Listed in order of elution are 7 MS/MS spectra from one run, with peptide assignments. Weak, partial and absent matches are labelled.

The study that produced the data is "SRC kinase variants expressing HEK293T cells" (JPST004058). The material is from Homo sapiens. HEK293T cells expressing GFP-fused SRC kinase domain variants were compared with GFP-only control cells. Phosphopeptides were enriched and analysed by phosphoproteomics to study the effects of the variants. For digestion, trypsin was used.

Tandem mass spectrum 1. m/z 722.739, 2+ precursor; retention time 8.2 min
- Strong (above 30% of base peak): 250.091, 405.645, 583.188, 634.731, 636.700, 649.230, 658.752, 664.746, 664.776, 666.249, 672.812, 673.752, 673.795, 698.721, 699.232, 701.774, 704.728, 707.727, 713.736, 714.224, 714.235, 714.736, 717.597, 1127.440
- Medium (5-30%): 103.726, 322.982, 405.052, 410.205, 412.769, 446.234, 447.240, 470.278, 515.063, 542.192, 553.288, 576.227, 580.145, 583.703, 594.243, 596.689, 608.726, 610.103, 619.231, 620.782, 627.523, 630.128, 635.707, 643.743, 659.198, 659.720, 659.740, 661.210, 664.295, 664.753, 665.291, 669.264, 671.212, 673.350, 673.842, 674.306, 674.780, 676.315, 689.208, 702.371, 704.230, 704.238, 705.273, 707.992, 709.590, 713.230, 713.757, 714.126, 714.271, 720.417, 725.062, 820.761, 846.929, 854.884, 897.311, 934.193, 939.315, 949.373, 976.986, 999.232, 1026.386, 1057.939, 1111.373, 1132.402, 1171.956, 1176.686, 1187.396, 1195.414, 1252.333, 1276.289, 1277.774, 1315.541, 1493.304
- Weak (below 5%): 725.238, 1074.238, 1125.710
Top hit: none found

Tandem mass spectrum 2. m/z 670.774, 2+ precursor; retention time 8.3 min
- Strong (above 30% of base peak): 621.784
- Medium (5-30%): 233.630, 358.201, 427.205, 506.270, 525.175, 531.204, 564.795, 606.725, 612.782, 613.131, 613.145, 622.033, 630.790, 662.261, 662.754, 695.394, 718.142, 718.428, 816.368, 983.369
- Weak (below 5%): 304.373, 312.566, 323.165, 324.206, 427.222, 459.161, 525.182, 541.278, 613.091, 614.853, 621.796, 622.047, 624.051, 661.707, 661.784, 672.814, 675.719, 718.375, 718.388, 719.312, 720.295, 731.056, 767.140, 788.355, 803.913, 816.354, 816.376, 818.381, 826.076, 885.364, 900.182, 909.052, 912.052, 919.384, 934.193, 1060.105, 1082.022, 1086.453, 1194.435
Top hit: RNSS[+79.9663]PPPS[+79.9663]PNK (prob. 0.95)
PTMs: phosphorylation on S4 and phosphorylation on S8
Share of listed intensity explained: 43%
Interpreted peaks:
427.21 b4-H3PO4
459.16 int. S[+79.9663]PPP
525.18 b4
621.78 prec-H3PO4^2+
662.26 prec-NH3^2+
718.39 y7-H3PO4
719.31 y6
816.37 y7
885.36 b8-H3PO4
983.37 y8
1086.45 y10-H3PO4
1194.44 b10

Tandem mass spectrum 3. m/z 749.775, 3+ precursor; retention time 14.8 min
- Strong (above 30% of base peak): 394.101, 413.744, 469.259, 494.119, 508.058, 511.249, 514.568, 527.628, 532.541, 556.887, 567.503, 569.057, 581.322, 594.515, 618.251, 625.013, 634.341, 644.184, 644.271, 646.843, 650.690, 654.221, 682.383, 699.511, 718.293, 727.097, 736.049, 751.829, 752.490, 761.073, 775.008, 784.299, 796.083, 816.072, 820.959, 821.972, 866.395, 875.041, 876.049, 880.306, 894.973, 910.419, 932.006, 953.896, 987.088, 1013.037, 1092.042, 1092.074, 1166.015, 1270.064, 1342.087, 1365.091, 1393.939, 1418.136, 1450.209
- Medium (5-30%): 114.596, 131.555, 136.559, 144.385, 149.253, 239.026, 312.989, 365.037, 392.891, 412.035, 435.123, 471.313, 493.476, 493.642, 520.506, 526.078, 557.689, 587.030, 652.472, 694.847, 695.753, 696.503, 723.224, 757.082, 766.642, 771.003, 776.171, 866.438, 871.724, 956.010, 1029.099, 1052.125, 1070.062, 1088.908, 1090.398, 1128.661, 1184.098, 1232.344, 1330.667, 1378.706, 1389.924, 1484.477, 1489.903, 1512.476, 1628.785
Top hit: unknown

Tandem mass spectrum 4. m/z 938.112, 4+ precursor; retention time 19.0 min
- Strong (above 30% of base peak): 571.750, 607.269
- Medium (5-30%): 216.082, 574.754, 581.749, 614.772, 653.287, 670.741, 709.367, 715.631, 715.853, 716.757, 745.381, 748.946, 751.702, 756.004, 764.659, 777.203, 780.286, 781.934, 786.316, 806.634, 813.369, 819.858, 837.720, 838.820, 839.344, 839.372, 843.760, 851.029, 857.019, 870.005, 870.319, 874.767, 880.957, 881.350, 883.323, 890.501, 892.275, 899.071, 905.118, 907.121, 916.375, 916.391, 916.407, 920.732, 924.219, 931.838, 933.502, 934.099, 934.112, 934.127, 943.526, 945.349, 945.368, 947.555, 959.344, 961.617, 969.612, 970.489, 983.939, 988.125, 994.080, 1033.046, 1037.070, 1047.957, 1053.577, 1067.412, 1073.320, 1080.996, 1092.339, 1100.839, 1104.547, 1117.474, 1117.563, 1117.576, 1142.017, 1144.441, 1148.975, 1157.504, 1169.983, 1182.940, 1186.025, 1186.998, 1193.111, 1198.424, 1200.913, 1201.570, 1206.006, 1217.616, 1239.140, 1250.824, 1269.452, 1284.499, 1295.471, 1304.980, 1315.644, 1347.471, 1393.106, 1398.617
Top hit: not identified

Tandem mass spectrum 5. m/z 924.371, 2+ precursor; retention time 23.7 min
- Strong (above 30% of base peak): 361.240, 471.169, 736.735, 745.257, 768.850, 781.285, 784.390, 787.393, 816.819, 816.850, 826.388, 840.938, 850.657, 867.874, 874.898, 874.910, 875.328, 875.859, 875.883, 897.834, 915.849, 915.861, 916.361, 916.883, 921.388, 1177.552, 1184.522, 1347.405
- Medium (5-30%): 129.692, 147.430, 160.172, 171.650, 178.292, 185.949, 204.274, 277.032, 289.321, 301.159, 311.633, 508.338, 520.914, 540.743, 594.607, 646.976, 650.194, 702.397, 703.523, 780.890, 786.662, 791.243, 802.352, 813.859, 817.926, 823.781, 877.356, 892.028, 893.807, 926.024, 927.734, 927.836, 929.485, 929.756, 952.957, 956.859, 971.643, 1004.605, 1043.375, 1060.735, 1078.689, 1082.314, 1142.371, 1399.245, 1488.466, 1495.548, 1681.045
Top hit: SQHS[+79.9663]SGNGNDFEM[+15.9949]ITK (prob. 0.60); alternatively SQHSS[+79.9663]GNGNDFEM[+15.9949]ITK (prob. 0.15); alternatively S[+79.9663]QHSSGNGNDFEM[+15.9949]ITK (prob. 0.10)
Interpreted peaks (best match):
361.24 y3
784.39 y6
816.82 y14^2+
915.85 prec-NH3^2+
1177.55 y11-CH4SO
1184.52 y10

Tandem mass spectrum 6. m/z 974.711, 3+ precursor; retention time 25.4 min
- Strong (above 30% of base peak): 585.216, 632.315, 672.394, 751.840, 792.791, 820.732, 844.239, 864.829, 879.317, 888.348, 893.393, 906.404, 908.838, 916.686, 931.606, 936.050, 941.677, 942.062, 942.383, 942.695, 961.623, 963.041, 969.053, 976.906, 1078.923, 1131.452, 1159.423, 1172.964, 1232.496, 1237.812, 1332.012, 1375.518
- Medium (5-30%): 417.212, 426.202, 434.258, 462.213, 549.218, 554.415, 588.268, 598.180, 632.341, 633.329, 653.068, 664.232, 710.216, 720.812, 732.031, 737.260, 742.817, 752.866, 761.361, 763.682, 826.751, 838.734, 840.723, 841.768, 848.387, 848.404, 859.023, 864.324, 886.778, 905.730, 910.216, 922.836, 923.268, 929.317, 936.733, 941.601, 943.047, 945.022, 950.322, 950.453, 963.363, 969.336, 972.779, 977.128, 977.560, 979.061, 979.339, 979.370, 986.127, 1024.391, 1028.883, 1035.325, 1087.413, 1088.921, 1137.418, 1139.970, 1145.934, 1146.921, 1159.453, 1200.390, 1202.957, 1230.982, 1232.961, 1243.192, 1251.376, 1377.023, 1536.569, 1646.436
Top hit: unknown

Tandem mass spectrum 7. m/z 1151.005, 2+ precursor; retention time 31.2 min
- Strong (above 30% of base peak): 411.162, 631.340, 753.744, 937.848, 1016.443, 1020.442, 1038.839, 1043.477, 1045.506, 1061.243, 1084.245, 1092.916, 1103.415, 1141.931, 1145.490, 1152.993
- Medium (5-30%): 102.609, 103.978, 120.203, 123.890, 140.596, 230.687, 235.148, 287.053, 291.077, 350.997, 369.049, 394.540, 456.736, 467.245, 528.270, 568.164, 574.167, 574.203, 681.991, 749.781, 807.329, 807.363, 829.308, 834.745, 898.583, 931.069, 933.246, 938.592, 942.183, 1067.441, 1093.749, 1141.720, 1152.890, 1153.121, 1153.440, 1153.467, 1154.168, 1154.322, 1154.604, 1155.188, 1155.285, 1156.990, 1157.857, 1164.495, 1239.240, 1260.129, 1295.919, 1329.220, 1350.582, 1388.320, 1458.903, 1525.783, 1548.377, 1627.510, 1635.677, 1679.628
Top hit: no reliable match